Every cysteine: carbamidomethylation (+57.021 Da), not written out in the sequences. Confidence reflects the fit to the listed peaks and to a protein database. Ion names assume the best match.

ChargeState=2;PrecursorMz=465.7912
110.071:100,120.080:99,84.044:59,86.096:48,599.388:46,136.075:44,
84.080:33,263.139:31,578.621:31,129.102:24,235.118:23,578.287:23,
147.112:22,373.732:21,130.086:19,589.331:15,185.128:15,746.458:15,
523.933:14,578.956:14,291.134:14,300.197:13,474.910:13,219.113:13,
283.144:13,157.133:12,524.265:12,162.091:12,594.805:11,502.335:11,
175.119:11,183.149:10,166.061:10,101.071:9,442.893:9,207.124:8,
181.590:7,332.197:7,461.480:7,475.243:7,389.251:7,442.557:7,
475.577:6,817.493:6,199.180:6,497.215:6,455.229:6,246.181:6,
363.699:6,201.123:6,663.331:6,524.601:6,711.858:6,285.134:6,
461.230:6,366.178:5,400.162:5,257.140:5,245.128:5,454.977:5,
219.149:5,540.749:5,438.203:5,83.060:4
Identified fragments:
  86.10 imm. L/I
  120.08 imm. F
  157.13 a2+
  175.12 y1+
  185.13 b2+
  300.20 y5++
  332.20 b3+
  373.73 y6++
  389.25 y3+
  502.34 y4+
  599.39 y5+
  746.46 y6+
  817.49 y7+
Matches:
1) LAFPLTIR | 99%
Explained intensity: 30%
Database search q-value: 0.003
Taxon: Homo sapiens
Peptide ends: one end was not made by the enzyme

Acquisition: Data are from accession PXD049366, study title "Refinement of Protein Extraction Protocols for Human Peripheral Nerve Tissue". The sample is from Homo sapiens. Methods study comparing protein extraction protocols for fresh-frozen human sural nerve tissue: 8 M urea versus RIPA buffer, homogenised by Bioruptor sonication or Bullet Blender, plus a combined RIPA-then-urea Bullet Blender protocol. The combined protocol was also applied to different tissue amounts (0.6 to 10 mg) from the same nerve to find the minimum input giving consistent protein identification. Sample conditions: material: sural nerve tissue, fresh frozen; extract: RIPA buffer then 8 M urea, Bullet Blender; dose: 4700 µg tissue. enzyme=trypsin. The instrument in this experiment was Orbitrap Eclipse; ions were fragmented by HCD.